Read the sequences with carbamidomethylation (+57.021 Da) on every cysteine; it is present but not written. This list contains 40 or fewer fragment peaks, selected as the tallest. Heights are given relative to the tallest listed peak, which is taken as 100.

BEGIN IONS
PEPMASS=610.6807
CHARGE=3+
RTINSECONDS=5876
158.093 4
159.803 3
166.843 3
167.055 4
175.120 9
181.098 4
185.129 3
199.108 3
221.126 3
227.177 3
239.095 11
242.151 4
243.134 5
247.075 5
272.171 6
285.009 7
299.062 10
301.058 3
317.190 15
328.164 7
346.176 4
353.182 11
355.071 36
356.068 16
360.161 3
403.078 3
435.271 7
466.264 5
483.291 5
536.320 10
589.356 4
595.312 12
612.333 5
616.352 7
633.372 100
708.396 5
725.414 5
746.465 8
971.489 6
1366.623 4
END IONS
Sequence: QLQLELMDLIPTFIR [confident]
Modified residues: none
Calculated mass: 1829.0121 Da
Mass error: +4.5 ppm
Cleavages seen: 10 of 14
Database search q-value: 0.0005
Precursor neutral mass: 1829.020 Da
Stretches of unproven order: Q1-L2, Q3-L4, M7-D8, F13-I14
Ion assignments: {"158.09": "y1-NH3", "175.12": "y1", "181.10": "internal PT-H2O", "199.11": "internal PT", "227.18": "internal LI", "242.15": "b2", "243.13": "internal LE", "247.08": "internal MD", "317.19": "y5++", "328.16": "internal PTF-H2O", "346.18": "internal PTF", "353.18": "b3-NH3", "360.16": "internal LMD", "435.27": "y3", "466.26": "b4-NH3", "483.29": "b4", "536.32": "y4", "595.31": "b5-NH3", "612.33": "b5", "616.35": "y5-NH3", "633.37": "y5", "708.40": "b6-NH3", "725.41": "b6", "746.47": "y6", "971.49": "b8"}

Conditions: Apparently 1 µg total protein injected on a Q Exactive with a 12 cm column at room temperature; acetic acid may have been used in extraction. Peptides were generated by digestion with trypsin. MS2 fragmentation method: HCD.